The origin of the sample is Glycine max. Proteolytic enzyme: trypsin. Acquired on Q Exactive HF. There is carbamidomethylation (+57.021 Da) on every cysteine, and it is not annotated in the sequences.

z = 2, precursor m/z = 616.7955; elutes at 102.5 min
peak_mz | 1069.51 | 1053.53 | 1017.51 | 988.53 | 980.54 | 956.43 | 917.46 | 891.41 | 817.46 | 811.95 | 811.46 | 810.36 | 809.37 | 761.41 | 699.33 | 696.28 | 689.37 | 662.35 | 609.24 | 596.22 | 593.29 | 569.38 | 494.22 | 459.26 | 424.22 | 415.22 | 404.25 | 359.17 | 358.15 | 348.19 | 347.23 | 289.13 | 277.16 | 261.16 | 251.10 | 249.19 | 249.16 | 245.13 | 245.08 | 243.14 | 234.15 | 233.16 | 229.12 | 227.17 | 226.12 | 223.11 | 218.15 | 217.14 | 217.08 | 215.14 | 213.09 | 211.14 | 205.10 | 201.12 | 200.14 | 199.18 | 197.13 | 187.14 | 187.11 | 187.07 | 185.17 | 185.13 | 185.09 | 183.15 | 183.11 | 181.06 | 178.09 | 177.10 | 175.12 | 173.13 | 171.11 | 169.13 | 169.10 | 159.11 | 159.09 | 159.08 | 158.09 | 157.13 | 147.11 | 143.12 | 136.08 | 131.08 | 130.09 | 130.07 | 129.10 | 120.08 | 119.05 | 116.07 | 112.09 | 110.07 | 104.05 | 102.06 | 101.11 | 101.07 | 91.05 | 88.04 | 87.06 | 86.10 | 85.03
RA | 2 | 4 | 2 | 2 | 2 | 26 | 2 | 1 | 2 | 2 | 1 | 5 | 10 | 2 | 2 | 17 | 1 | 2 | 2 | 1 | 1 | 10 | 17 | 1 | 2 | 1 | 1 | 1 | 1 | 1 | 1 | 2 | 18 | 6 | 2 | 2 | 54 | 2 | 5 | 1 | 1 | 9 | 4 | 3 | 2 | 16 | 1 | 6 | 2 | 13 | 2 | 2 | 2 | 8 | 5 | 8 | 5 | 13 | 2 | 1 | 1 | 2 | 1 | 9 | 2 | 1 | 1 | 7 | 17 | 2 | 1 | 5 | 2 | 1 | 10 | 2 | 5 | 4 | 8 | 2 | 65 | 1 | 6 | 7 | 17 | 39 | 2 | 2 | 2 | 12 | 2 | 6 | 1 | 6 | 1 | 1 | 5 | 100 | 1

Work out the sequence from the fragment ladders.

Precursor m/z 616.7955 at 2+ works out to 1231.576 Da neutral mass.

y ladder as read from the C-terminus, with water plus a proton (19.018) as the base:
y1 175.12: +156.10 = R
y ion 494.22: +319.10 = an unresolved gap
y ion 609.24: +115.02 = D
y ion 696.28: +87.04 = S
y ion 809.37: +113.09 = L/I
y ion 956.43: +147.06 = F
y ion 1069.51: +113.08 = L/I
Step from the last y ion to MH+: 163.07 = Y

The b series is read from the N-terminus and starts from a proton (1.007):
b2 277.16: +276.15 = a mass that would fit L/I + Y
b3 424.22: +147.06 = F

Partial sequence: YLFLSD[319.10]R. Read L as L or I.

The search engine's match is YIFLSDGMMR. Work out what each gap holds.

GMM accounts for the 319.10 gap (calc. 319.102).
The whole peptide comes to 1231.573 Da, against 1231.576 measured.

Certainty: confident, 99%
Peaks accounted for: 175.12: y1 | 494.22: y4 | 609.24: y5 | 696.28: y6 | 809.37: y7 | 956.43: y8 | 1069.51: y9 | 277.16: b2 | 424.22: b3 | 158.09: y1-NH3 | 289.13: y2-NH3 | 249.16: a2 | 173.13: internal-LS-CO | 183.11: internal-LS-H2O | 201.12: internal-LS | 233.16: internal-IF-CO | 261.16: internal-IF | 348.19: internal-FLS | 86.10: imm L/I | 88.04: imm D | 104.05: imm M | 112.09: imm R-NH3 | 120.08: imm F | 136.08: imm Y